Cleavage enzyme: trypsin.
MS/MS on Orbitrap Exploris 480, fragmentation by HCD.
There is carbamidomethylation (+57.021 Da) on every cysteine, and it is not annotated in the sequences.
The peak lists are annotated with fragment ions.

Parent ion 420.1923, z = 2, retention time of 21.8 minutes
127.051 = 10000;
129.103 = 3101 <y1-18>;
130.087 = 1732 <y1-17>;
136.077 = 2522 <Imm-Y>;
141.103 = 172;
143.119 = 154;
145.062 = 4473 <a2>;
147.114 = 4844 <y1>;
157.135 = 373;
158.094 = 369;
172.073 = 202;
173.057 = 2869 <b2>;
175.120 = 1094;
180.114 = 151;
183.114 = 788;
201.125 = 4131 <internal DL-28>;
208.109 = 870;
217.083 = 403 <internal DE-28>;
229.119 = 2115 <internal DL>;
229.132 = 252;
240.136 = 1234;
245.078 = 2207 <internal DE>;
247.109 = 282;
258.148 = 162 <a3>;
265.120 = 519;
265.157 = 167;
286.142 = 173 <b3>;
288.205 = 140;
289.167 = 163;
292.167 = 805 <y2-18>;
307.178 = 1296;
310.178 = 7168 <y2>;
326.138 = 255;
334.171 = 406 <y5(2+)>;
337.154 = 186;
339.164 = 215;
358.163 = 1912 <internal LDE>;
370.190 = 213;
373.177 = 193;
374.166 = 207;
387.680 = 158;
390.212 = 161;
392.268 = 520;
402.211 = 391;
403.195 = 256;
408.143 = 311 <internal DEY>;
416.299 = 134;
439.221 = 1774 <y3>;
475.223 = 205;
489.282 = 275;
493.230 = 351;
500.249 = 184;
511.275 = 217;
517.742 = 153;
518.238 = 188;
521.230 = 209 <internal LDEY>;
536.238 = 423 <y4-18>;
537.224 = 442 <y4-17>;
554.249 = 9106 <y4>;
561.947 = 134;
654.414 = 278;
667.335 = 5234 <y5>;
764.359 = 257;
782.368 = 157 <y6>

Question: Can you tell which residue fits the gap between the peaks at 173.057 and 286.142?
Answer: Peak-to-peak difference 113.085; matches leucine or isoleucine (L/I), residue mass 113.084.

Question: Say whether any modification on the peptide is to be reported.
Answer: Modifications to report: none.

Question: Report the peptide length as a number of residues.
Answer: 7 residues.

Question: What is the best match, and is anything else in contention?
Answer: GDLDEYK [99%]

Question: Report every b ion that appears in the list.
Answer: b2 and b3.

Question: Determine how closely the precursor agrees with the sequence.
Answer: theoretical_mz=420.1927; error=-1.0 ppm.

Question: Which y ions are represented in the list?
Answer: y1, y2, y3, y4, y5 and y6.

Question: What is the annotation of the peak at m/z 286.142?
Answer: m/z 286.142: b3, the first 3 residues (GDL), charge 1+.